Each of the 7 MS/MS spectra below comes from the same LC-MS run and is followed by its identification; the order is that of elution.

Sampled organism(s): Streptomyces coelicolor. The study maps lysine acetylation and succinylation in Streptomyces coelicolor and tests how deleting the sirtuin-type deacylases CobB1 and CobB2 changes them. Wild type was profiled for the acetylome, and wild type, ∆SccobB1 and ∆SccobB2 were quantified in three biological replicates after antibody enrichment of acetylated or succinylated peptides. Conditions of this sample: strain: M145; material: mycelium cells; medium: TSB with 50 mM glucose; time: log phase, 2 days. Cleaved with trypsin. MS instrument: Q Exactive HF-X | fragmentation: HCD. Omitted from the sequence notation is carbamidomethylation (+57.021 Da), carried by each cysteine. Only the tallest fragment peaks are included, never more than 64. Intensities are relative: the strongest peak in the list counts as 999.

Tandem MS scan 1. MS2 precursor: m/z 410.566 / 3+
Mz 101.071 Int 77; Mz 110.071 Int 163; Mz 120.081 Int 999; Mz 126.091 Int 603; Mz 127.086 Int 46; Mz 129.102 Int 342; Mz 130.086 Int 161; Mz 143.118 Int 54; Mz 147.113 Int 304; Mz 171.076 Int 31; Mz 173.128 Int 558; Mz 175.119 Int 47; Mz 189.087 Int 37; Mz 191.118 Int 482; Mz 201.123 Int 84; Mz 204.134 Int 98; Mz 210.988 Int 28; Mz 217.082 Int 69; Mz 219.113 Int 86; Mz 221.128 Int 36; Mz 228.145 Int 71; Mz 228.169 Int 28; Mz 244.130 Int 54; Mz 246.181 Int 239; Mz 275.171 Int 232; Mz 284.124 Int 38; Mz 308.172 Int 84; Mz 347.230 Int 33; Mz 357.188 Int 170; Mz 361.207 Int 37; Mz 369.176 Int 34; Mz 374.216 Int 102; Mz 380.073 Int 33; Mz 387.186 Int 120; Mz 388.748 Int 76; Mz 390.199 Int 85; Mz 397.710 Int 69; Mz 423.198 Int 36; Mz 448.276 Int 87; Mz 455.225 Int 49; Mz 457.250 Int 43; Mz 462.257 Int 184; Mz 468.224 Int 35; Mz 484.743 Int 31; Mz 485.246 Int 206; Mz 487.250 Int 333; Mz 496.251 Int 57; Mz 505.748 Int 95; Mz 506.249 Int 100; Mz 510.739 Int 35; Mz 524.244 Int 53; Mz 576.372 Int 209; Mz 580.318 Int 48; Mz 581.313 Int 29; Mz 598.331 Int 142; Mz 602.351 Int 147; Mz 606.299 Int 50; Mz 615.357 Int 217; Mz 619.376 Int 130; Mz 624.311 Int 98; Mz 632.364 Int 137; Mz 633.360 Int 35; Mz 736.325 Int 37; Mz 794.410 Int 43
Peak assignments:
m/z 147.113: y1 +K
m/z 246.181: y2 +V
m/z 361.207: y3 +D
m/z 462.257: y4 +T
m/z 632.364: y5 +K[+42.0106]
m/z 228.145: b2 +RA
m/z 357.188: b3 +E
m/z 485.246: b4 +Q
m/z 598.331: b5 +L
m/z 129.102: y1-H2O
m/z 130.086: y1-NH3
m/z 228.169: y2-H2O
m/z 308.172: y5-NH3 2+
m/z 468.224: b4-NH3
m/z 580.318: b5-H2O
m/z 457.250: a4
m/z 369.176: internal K[+42.0106]TD-H2O
m/z 387.186: internal K[+42.0106]TD
m/z 101.071: imm Q
m/z 126.091: imm K(ac)-NH3
m/z 143.118: imm K(ac)
Top hit: RAEQLK[+42.0106]TDVK
Estimated confidence: very strong, 99%

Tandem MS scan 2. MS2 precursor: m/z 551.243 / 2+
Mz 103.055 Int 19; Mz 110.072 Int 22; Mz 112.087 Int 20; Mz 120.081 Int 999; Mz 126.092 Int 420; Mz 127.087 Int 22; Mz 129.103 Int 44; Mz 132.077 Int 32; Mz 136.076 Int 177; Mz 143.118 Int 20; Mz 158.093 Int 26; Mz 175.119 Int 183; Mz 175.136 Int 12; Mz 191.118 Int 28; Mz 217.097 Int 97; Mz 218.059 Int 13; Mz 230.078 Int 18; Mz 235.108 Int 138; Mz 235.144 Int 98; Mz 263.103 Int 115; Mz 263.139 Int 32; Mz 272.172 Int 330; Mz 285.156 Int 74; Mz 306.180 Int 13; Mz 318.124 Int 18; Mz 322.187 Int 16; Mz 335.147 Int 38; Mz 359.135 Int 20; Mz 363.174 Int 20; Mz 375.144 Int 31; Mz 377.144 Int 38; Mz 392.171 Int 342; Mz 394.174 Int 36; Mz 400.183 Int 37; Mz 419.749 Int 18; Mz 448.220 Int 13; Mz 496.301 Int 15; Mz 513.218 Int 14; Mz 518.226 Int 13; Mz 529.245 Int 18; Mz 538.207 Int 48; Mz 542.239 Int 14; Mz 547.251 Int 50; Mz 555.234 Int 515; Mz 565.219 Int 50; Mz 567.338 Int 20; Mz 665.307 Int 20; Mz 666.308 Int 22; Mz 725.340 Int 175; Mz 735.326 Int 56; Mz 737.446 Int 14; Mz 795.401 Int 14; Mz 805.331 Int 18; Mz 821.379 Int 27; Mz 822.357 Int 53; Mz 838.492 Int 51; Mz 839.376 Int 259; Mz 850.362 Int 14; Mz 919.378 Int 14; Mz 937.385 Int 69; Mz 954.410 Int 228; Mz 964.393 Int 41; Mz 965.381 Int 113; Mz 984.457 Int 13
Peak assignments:
m/z 175.119: y1 +R
m/z 335.147: y2 +C
m/z 392.171: y3 +G
m/z 555.234: y4 +Y
m/z 725.340: y5 +K[+42.0106]
m/z 363.174: y5 2+
m/z 839.376: y6 +N
m/z 954.410: y7 +D
m/z 263.103: b2 +FD
m/z 377.144: b3 +N
m/z 547.251: b4 +K[+42.0106]
m/z 158.093: y1-NH3
m/z 318.124: y2-NH3
m/z 375.144: y3-NH3
m/z 538.207: y4-NH3
m/z 822.357: y6-NH3
m/z 937.385: y7-NH3
m/z 359.135: b3-H2O
m/z 529.245: b4-H2O
m/z 235.108: a2
m/z 542.239: prec-H2O 2+
m/z 218.059: internal GC
m/z 230.078: internal DN
m/z 285.156: internal NK[+42.0106]
m/z 400.183: internal DNK[+42.0106]
m/z 448.220: internal NK[+42.0106]Y
m/z 112.087: imm R-NH3
m/z 120.081: imm F
m/z 126.092: imm K(ac)-NH3
m/z 136.076: imm Y
m/z 143.118: imm K(ac)
Top hit: FDNK[+42.0106]YGCR
Estimated confidence: very strong, 99%

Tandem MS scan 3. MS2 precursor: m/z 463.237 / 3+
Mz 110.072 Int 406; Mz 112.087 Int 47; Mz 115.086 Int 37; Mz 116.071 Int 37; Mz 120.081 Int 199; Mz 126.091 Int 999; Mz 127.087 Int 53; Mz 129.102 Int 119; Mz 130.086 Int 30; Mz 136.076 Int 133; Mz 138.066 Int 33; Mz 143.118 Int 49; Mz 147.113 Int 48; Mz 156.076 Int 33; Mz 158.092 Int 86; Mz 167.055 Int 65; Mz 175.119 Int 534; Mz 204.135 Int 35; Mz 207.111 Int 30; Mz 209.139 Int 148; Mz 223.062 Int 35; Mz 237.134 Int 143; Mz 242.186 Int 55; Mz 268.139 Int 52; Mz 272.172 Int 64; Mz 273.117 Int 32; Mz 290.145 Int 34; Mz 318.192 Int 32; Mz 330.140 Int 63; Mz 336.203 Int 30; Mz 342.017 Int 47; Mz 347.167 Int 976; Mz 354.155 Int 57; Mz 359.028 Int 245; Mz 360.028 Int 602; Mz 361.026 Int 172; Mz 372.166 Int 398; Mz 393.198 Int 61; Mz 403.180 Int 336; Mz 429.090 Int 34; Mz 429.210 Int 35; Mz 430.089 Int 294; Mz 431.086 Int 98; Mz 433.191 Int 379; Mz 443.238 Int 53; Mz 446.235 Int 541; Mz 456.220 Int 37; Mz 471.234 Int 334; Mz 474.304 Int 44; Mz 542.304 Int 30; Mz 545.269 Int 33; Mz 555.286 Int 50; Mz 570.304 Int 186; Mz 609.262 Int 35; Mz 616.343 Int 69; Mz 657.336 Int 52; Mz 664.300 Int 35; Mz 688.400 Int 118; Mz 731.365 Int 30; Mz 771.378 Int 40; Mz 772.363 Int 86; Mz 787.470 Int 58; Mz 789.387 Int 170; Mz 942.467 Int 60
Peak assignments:
m/z 175.119: y1 +R
m/z 290.145: y2 +D
m/z 347.167: y3 +G
m/z 446.235: y4 +V
m/z 616.343: y5 +K[+42.0106]
m/z 731.365: y6 +D
m/z 372.166: b3 +AYH
m/z 471.234: b4 +V
m/z 570.304: b5 +V
m/z 657.336: b6 +S
m/z 772.363: b7 +D
m/z 942.467: b8 +K[+42.0106]
m/z 158.092: y1-NH3
m/z 273.117: y2-NH3
m/z 330.140: y3-NH3
m/z 429.210: y4-NH3
m/z 354.155: b3-H2O
m/z 207.111: a2
m/z 443.238: a4
m/z 209.139: internal HV-CO
m/z 237.134: internal HV
m/z 336.203: internal HVV
m/z 110.072: imm H
m/z 112.087: imm R-NH3
m/z 126.091: imm K(ac)-NH3
m/z 136.076: imm Y
m/z 143.118: imm K(ac)
Top hit: AYHVVSDK[+42.0106]VGDR
Estimated confidence: very strong, 99%

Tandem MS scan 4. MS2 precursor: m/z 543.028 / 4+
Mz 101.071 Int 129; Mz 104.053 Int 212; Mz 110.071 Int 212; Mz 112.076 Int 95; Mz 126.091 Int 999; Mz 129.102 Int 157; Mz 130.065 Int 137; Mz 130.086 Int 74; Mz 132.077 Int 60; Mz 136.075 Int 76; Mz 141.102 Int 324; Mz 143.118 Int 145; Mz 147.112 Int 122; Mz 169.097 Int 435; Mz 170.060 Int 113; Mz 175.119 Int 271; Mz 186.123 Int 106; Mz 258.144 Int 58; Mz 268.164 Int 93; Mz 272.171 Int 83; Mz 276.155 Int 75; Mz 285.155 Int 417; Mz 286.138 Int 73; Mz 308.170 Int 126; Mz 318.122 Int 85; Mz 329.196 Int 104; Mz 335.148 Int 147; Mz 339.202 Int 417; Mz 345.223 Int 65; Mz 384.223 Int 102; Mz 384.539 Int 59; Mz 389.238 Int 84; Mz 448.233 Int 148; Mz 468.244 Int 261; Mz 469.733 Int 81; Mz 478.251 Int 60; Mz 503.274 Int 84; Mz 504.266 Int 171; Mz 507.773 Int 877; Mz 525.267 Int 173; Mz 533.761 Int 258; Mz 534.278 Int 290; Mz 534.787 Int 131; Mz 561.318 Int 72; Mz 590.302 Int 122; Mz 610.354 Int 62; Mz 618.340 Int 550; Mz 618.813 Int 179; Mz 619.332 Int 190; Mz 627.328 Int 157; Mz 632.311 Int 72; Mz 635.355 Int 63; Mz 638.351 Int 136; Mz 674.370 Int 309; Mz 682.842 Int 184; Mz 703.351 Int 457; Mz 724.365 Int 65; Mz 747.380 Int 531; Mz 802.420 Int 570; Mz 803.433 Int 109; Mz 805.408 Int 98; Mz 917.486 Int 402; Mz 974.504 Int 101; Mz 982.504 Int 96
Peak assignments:
m/z 147.112: y1 +K
m/z 276.155: y2 +E
m/z 389.238: y3 +L
m/z 504.266: y4 +D
m/z 674.370: y6 +GL
m/z 805.408: y7 +M
m/z 308.170: b2 +K[+42.0106]H
m/z 469.733: b7 2+
m/z 533.761: b8 2+ +Q
m/z 590.302: b9 2+ +L
m/z 618.813: b10 2+ +G
m/z 682.842: b11 2+ +Q
m/z 129.102: y1-H2O
m/z 130.086: y1-NH3
m/z 258.144: y2-H2O
m/z 143.118: a1
m/z 101.071: imm Q
m/z 104.053: imm M
m/z 110.071: imm H
m/z 126.091: imm K(ac)-NH3
Top hit: K[+42.0106]HNLEHHQLGQMGLDLEK
Estimated confidence: very strong, 99%

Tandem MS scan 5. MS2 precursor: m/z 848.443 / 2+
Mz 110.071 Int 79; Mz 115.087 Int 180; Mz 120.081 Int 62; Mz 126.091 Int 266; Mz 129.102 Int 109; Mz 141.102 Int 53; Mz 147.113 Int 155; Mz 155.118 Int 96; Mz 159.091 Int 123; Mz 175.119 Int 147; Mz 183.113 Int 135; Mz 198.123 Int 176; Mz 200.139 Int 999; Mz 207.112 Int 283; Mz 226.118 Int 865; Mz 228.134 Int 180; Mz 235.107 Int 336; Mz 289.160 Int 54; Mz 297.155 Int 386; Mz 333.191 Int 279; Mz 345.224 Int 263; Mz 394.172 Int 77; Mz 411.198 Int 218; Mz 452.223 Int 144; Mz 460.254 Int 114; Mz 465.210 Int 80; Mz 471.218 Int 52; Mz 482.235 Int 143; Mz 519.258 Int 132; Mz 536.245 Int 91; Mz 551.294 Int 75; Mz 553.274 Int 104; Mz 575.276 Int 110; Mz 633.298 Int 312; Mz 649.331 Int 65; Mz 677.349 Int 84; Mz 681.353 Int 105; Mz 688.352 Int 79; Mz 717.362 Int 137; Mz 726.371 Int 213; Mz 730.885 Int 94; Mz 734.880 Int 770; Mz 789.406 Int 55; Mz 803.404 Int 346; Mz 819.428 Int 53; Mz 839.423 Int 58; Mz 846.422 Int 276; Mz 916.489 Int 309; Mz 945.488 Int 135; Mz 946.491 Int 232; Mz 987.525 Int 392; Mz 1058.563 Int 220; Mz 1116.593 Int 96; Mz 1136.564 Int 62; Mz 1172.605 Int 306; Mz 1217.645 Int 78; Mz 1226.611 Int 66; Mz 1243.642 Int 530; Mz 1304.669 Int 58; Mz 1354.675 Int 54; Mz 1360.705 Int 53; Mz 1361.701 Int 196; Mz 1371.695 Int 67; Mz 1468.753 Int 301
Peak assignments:
m/z 147.113: y1 +K
m/z 333.191: y2 +W
m/z 519.258: y4 +GE
m/z 633.298: y5 +N
m/z 803.404: y6 +K[+42.0106]
m/z 916.489: y7 +L
m/z 987.525: y8 +A
m/z 1058.563: y9 +A
m/z 1172.605: y10 +N
m/z 1243.642: y11 +A
m/z 1371.695: y12 +Q
m/z 1468.753: y13 +P
m/z 734.880: y13 2+
m/z 228.134: b2 +NI
m/z 129.102: y1-H2O
m/z 1226.611: y11-NH3
m/z 1354.675: y12-NH3
m/z 677.349: y12-H2O 2+
m/z 726.371: y13-NH3 2+
m/z 200.139: a2
m/z 198.123: internal PQ-CO
m/z 226.118: internal PQ
m/z 297.155: internal PQA
m/z 411.198: internal PQAN
m/z 471.218: internal K[+42.0106]NGE
m/z 482.235: internal PQANA
m/z 553.274: internal PQANAA
m/z 126.091: imm K(ac)-NH3
m/z 159.091: imm W
Top hit: NIPQANAALK[+42.0106]NGEWK
Estimated confidence: very strong, 99%

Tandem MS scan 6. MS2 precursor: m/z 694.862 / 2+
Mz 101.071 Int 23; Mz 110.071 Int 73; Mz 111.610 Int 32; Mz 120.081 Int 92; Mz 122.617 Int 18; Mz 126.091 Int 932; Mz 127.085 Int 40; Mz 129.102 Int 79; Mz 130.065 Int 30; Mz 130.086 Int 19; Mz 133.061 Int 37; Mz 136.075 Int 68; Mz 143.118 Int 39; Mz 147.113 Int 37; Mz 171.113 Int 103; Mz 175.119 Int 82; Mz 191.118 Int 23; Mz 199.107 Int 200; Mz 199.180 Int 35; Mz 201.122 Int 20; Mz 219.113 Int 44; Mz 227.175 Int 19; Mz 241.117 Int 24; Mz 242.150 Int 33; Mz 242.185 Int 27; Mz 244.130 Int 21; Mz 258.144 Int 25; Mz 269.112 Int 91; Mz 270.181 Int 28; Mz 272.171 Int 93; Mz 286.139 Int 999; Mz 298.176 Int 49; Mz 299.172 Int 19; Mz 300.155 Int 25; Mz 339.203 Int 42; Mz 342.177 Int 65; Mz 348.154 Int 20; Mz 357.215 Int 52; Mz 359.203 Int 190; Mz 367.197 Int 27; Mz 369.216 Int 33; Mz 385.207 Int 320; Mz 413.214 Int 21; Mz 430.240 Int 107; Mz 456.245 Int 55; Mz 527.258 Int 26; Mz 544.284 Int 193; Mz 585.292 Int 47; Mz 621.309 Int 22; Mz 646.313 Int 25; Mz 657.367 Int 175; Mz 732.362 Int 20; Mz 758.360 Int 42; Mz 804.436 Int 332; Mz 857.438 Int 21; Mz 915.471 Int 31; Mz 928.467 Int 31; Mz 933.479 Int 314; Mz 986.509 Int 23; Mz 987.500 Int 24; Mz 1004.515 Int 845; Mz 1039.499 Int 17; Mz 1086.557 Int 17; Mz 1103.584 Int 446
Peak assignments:
m/z 175.119: y1 +R
m/z 359.203: y3 +PS
m/z 430.240: y4 +A
m/z 544.284: y5 +N
m/z 657.367: y6 +I
m/z 804.436: y7 +F
m/z 933.479: y8 +E
m/z 1004.515: y9 +A
m/z 1103.584: y10 +V
m/z 286.139: b2 +DK[+42.0106]
m/z 385.207: b3 +V
m/z 456.245: b4 +A
m/z 585.292: b5 +E
m/z 732.362: b6 +F
m/z 342.177: y3-NH3
m/z 413.214: y4-NH3
m/z 527.258: y5-NH3
m/z 915.471: y8-H2O
m/z 986.509: y9-H2O
m/z 1086.557: y10-NH3
m/z 269.112: b2-NH3
m/z 367.197: b3-H2O
m/z 258.144: a2
m/z 357.215: a3
m/z 171.113: internal VA
m/z 242.185: internal K[+42.0106]V-CO
m/z 270.181: internal K[+42.0106]V
m/z 299.172: internal INA
m/z 300.155: internal VAE
m/z 348.154: internal AEF
m/z 120.081: imm F
m/z 126.091: imm K(ac)-NH3
m/z 143.118: imm K(ac)
Top hit: DK[+42.0106]VAEFINAPSR
Estimated confidence: very strong, 99%

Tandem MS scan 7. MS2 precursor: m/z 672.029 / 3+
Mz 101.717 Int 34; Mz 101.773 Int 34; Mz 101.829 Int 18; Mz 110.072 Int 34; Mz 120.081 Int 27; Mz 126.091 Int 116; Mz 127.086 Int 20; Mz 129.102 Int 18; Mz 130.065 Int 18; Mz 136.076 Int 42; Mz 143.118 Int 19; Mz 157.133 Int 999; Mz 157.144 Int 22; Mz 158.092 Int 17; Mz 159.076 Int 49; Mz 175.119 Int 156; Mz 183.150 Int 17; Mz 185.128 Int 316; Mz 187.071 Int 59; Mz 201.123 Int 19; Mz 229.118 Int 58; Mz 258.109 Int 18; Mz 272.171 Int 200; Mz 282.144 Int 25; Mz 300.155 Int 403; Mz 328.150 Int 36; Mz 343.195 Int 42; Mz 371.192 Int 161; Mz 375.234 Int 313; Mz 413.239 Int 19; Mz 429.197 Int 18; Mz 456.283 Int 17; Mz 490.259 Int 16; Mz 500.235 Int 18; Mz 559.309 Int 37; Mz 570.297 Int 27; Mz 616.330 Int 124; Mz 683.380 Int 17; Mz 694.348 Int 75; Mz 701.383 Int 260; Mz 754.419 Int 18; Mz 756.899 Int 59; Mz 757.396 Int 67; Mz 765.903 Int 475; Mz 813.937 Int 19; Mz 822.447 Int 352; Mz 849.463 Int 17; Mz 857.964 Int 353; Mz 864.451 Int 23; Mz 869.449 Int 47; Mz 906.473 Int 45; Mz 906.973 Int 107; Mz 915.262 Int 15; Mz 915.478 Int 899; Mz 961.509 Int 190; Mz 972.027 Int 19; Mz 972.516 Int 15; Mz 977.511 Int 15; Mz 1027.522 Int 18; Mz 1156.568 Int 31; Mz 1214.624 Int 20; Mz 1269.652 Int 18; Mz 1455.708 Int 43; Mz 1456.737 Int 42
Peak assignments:
m/z 175.119: y1 +R
m/z 375.234: y3 +SL
m/z 490.259: y4 +D
m/z 694.348: y6 +GF
m/z 864.451: y8 +GI
m/z 961.509: y9 +P
m/z 559.309: y10 2+ +R
m/z 616.330: y11 2+ +N
m/z 701.383: y12 2+ +K[+42.0106]
m/z 765.903: y13 2+ +E
m/z 822.447: y14 2+ +L
m/z 857.964: y15 2+ +A
m/z 915.478: y16 2+ +D
m/z 972.027: y17 2+ +I
m/z 185.128: b2 +AI
m/z 300.155: b3 +D
m/z 371.192: b4 +A
m/z 158.092: y1-NH3
m/z 1214.624: y11-NH3
m/z 756.899: y13-H2O 2+
m/z 757.396: y13-NH3 2+
m/z 813.937: y14-NH3 2+
m/z 906.473: y16-H2O 2+
m/z 906.973: y16-NH3 2+
m/z 282.144: b3-H2O
m/z 157.133: a2
m/z 343.195: a4
m/z 159.076: internal DA-CO
m/z 187.071: internal DA
m/z 201.123: internal SL
m/z 229.118: internal ID
m/z 413.239: internal LEK[+42.0106]
m/z 429.197: internal DALE
m/z 570.297: internal EK[+42.0106]NR
m/z 120.081: imm F
m/z 126.091: imm K(ac)-NH3
m/z 143.118: imm K(ac)
Top hit: AIDALEK[+42.0106]NRPGIGFDSLR
Estimated confidence: very strong, 99%